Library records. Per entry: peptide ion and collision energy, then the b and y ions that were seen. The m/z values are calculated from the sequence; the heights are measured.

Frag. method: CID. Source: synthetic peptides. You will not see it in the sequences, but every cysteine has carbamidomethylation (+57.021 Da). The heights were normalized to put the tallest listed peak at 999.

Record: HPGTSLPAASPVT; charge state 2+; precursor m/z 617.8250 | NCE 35
{316.187, 999} y3
{919.463, 903} b10
{558.296, 671} b12²⁺
{642.346, 608} y7
{403.219, 584} y4
{832.431, 343} b9
{593.304, 238} b6
{508.762, 207} b11²⁺
{761.394, 136} b8
{474.256, 116} y5
{545.293, 105} y6
{235.119, 93} b2
{1016.516, 92} b11
{755.430, 66} y8
{480.220, 65} b5
{219.134, 45} y2
{1097.584, 39} y12
{460.235, 36} b10²⁺
{1000.531, 32} y11
{381.201, 18} b8²⁺
{393.188, 18} b4
{1115.584, 15} b12
{416.719, 12} b9²⁺
{690.357, 12} b7
{297.156, 12} b6²⁺
{292.140, 10} b3
{943.509, 8} y10
{842.462, 7} y9

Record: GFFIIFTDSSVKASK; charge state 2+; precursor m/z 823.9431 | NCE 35
{1069.552, 999} y10
{922.484, 516} y9
{1182.636, 492} y11
{706.409, 430} y7
{352.166, 387} b3
{465.250, 315} b4
{707.374, 286} b13²⁺
{721.898, 283} y13²⁺
{648.364, 207} y12²⁺
{578.334, 189} b5
{725.402, 158} b6
{941.477, 132} b8
{1413.741, 126} b13
{795.432, 94} y14²⁺
{619.377, 90} y6
{433.277, 84} y4
{305.182, 71} y3
{1500.773, 71} b14
{1295.721, 71} y12
{535.280, 61} y10²⁺
{591.822, 56} y11²⁺
{1115.541, 44} b10
{1028.509, 41} b9
{532.345, 39} y5
{1214.609, 28} b11
{461.746, 15} y9²⁺
{411.222, 13} y8²⁺
{1342.704, 12} b12
{1442.789, 9} y13
{234.145, 7} y2
{826.450, 7} b7
{1589.857, 2} y14

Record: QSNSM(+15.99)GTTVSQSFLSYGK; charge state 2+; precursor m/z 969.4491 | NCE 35
{1016.505, 999} y9
{905.420, 321} y17²⁺
{1374.690, 247} y13
{1216.621, 242} y11
{1115.573, 218} y10
{801.414, 212} y7
{454.230, 204} y4
{567.314, 158} y5
{929.473, 142} y8
{1608.757, 115} y15
{922.393, 81} b9
{367.198, 76} y3
{714.382, 73} y6
{823.325, 72} b8
{861.904, 63} y16²⁺
{1484.669, 58} b14
{722.277, 36} b7
{1317.668, 35} y12
{330.141, 35} b3
{804.882, 33} y15²⁺
{1137.484, 30} b11
{1571.701, 30} b15
{564.208, 29} b5
{1734.764, 29} b16
{621.230, 23} b6
{1521.725, 20} y14
{1224.516, 19} b12
{608.814, 18} y11²⁺
{1371.584, 17} b13
{659.338, 14} y12²⁺
{761.366, 13} y14²⁺
{417.173, 12} b4
{1009.425, 12} b10
{558.290, 8} y10²⁺
{1722.800, 7} y16
{1809.832, 2} y17

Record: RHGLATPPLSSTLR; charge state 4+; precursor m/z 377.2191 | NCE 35
{277.493, 999} b8³⁺
{472.277, 715} b9²⁺
{563.315, 679} y5
{344.198, 577} b10³⁺
{315.187, 523} b9³⁺
{415.735, 447} b8²⁺
{282.161, 275} y5²⁺
{476.283, 257} y4
{318.682, 225} b6²⁺
{389.251, 175} y3
{245.142, 171} b7³⁺
{268.159, 143} b5²⁺
{232.640, 126} b4²⁺
{515.793, 111} b10²⁺
{238.645, 101} y4²⁺
{288.203, 97} y2
{351.189, 81} b3
{294.167, 74} b2
{486.280, 68} y9²⁺
{444.586, 61} b13³⁺
{464.273, 59} b4
{406.891, 50} b12³⁺
{175.119, 42} y1
{535.310, 38} b5
{147.587, 37} b2²⁺
{435.756, 30} y8²⁺
{676.399, 29} y6
{636.358, 27} b6
{176.098, 18} b3²⁺
{450.589, 16} y13³⁺
{521.798, 11} y10²⁺
{195.129, 10} y3²⁺
{559.309, 8} b11²⁺
{578.340, 6} y11²⁺
{155.429, 5} b4³⁺
{609.833, 5} b12²⁺
{773.452, 3} y7
{179.108, 1} b5³⁺
{373.209, 1} b11³⁺
{117.734, 1} b3³⁺
{733.410, 1} b7

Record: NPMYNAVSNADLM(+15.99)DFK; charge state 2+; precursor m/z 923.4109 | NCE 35
{1056.467, 999} y9
{1155.535, 433} y10
{1340.615, 401} y12
{790.355, 351} b7
{1226.572, 314} y11
{969.435, 284} y8
{1503.678, 280} y13
{866.389, 254} y15²⁺
{855.392, 230} y7
{784.355, 209} y6
{877.387, 184} b8
{691.287, 181} b6
{669.328, 179} y5
{1177.494, 161} b11
{556.244, 130} y4
{1062.467, 123} b10
{1552.641, 115} b14
{817.863, 93} y14²⁺
{409.208, 89} y3
{1437.614, 89} b13
{620.250, 86} b5
{1290.578, 73} b12
{506.207, 72} b4
{1699.709, 60} b15
{343.143, 51} b3
{991.430, 51} b9
{1634.719, 40} y14
{294.181, 32} y2
{578.271, 21} y10²⁺
{528.737, 9} y9²⁺
{485.221, 8} y8²⁺
{670.811, 8} y12²⁺